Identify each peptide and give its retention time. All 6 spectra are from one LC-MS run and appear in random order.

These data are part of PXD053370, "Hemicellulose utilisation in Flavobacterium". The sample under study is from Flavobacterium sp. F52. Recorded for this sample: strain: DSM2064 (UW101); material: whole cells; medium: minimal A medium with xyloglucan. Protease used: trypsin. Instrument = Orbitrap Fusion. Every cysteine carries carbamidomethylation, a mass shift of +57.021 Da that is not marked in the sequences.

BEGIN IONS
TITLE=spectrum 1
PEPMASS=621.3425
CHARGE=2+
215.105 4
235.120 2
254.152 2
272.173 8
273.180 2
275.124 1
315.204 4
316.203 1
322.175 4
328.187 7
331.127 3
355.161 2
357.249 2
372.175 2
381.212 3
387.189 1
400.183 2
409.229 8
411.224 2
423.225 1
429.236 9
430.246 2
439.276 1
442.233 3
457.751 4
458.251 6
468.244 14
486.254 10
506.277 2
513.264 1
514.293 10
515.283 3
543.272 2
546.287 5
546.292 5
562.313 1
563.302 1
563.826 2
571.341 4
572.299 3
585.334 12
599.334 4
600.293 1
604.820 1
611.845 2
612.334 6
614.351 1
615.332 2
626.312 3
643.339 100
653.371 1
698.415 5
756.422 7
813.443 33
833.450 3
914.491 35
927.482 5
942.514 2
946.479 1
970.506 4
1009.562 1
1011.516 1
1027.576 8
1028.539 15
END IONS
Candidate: DVLTGIPHHPR
P(correct): 99%
Peaks accounted for: y2 +PR 272.17, y3 +H 409.23, y4 +H 546.29, y5 +P 643.34, y5++ 322.18, y6 +I 756.42, y7 +G 813.44, y8 +T 914.49, y8++ 457.75, y9 +L 1027.58, y9++ 514.29, y10++ +V 563.83, b2 +DV 215.11, b3 +L 328.19, b4 +T 429.24, b5 +G 486.25, b6 +I 599.33, b8 +PH 833.45, b9 +H 970.51, y5-NH3 626.31, y9-H2O 1009.56, b4-H2O 411.22, b5-H2O 468.24, a6 571.34, a9 942.51, p-H2O++ 612.33, int. PH 235.12, int. HH 275.12, int. PHH 372.18
RT (min): 23.7

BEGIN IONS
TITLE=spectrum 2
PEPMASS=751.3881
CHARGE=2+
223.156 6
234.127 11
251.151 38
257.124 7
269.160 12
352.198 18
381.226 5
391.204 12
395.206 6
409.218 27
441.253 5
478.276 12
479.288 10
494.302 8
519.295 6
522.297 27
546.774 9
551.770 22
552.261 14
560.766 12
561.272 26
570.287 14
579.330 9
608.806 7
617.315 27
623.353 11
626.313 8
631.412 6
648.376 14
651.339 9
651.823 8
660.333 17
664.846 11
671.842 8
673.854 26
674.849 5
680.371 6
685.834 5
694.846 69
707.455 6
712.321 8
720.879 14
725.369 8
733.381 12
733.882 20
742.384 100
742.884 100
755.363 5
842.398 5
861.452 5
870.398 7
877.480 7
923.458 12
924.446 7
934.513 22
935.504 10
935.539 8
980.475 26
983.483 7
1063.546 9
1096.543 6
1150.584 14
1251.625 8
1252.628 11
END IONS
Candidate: IHTGIGTSESHILH
P(correct): 99%
Peaks accounted for: y2 +LH 269.16, y4 +HI 519.30, y8 923.46, y9 +G 980.48, y11 +GI 1150.58, y12 +T 1251.63, y12++ 626.31, y13++ +H 694.85, b2 +IH 251.15, b3 +T 352.20, b4 +G 409.22, b5 +I 522.30, b6 +G 579.33, b7 +T 680.37, b10 +SES 983.48, b11++ +H 560.77, b12++ +I 617.32, b13++ +L 673.85, y13-H2O++ 685.83, b4-H2O 391.20, b11-H2O++ 551.77, b13-H2O++ 664.85, a2 223.16, a4 381.23, p-H2O++ 742.38, p-NH3++ 742.88, y12 iso1 1252.63
RT (min): 14.9

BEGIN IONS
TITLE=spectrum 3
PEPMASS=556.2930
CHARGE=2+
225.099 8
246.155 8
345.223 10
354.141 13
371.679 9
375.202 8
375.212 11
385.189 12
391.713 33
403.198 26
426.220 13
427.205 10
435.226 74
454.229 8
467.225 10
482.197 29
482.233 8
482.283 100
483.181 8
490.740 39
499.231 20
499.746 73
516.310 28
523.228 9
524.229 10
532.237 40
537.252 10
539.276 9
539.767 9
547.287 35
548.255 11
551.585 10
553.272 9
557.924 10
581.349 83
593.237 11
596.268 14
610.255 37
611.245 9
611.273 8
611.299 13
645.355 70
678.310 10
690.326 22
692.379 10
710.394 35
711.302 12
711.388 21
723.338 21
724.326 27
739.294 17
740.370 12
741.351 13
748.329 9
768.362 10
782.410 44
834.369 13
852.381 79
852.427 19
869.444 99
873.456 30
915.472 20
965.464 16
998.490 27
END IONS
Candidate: IESHEQQIK
P(correct): 99%
Peaks accounted for: y4 516.31, y5 +E 645.36, y6 +H 782.41, y6++ 391.71, y7 +S 869.44, y7++ 435.23, y8 +E 998.49, y8++ 499.75, b4 467.23, b5 +E 596.27, b6 +Q 724.33, b7 +Q 852.38, b8 +I 965.46, y7-NH3 852.43, y7-H2O++ 426.22, y8-H2O++ 490.74, b7-H2O 834.37, p-H2O++ 547.29, int. SH 225.10, int. ESH 354.14, int. SHEQ 482.20, int. ESHE 483.18, int. HEQQ 523.23
RT (min): 12.5

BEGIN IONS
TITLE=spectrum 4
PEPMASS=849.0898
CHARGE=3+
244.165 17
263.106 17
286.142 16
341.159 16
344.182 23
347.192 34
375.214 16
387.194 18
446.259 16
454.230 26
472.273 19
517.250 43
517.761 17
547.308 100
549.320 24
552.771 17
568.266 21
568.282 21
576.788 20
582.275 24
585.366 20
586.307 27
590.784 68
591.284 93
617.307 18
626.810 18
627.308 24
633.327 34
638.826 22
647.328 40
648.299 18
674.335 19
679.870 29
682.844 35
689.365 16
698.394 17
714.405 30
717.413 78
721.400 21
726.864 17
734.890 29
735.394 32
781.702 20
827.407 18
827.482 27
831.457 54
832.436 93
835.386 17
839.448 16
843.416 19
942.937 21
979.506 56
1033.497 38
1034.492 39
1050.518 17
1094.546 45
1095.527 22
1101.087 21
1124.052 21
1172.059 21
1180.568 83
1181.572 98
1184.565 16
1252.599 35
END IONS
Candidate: AINFSNKEEFLASDFN(deam)GITVAEK
P(correct): 95%
Peaks accounted for: y3 +AEK 347.19, y4 +V 446.26, y5 +T 547.31, y7 +GI 717.41, y8 +N(deam) 832.44, y9 +F 979.51, y10 +D 1094.55, y11 +S 1181.57, y11++ 591.28, y12 +A 1252.60, y12++ 626.81, y20++ 1124.05, b9 1033.50, b9++ 517.25, b10 +F 1180.57, b10++ 590.78, b11++ +L 647.33, b12++ +A 682.84, b19++ 1050.52, y21-H2O++ 1172.06, b10-NH3++ 582.28, b11-NH3++ 638.83, b12-NH3++ 674.34, p-NH3+++ 843.42, y12++ iso1 627.31, b9 iso1 1034.49
RT (min): 49.6

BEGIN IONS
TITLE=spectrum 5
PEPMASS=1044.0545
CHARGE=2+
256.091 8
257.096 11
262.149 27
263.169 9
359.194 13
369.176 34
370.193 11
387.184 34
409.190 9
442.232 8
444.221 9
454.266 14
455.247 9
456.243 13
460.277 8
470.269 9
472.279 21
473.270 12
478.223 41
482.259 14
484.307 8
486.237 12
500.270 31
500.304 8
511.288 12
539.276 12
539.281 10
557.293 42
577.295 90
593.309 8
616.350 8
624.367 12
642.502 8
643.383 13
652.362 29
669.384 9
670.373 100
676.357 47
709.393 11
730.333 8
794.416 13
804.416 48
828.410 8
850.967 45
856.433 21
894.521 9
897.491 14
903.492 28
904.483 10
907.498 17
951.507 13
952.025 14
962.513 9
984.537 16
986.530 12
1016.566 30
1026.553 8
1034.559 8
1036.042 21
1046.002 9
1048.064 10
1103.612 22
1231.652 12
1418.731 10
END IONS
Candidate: N(deam)ASILGLGEQSIVQVVTDSR
P(correct): 99%
Peaks accounted for: y2 +SR 262.15, y4 +TD 478.22, y5 +V 577.30, y6 +V 676.36, y7 +Q 804.42, y8 +V 903.49, y9 +I 1016.57, y10 +S 1103.61, y11 +Q 1231.65, y15++ 794.42, y16++ +L 850.97, y17++ +I 907.50, y19++ +AS 986.53, b4 387.18, b5 +L 500.27, b6 +G 557.29, b7 +L 670.37, b9 +GE 856.43, b3-H2O 256.09, b4-H2O 369.18, b5-H2O 482.26, b6-H2O 539.28, b7-H2O 652.36, b8-H2O 709.39
RT (min): 46.1

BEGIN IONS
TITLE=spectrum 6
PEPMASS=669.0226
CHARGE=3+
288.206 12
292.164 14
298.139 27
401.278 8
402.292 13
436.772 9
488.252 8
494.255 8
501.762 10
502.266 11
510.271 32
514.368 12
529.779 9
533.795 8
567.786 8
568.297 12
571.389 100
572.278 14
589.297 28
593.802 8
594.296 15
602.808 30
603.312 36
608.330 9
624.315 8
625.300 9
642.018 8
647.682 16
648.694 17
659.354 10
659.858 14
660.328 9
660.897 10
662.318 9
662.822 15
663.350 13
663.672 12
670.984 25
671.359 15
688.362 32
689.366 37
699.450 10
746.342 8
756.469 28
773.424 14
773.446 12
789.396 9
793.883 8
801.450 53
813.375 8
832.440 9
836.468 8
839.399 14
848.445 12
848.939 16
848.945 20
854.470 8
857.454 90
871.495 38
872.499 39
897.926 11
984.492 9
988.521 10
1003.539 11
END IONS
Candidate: YKPAEVLWM(ox)N(deam)GQGILIR
P(correct): 95%
Peaks accounted for: y2 +IR 288.21, y4 +IL 514.37, y5 +G 571.39, y6 +Q 699.45, y7 +G 756.47, y8 +N(deam) 871.50, y10++ +WM(ox) 602.81, y11++ +L 659.35, y15++ 857.45, b2 +YK 292.16, b5 +PAE 589.30, b6 +V 688.36, b7 +L 801.45, b9++ +WM(ox) 567.79, b10++ +N(deam) 625.30, b13++ +GQG 746.34, y8-NH3 854.47, y10-NH3++ 594.30, y15-H2O++ 848.45, y15-NH3++ 848.94, b5-NH3 572.28, b14-H2O++ 793.88, p-NH3+++ 663.35, int. PAE 298.14, y10++ iso1 603.31, y11++ iso1 659.86, y15-H2O++ iso1 848.95, y8 iso1 872.50
RT (min): 39.9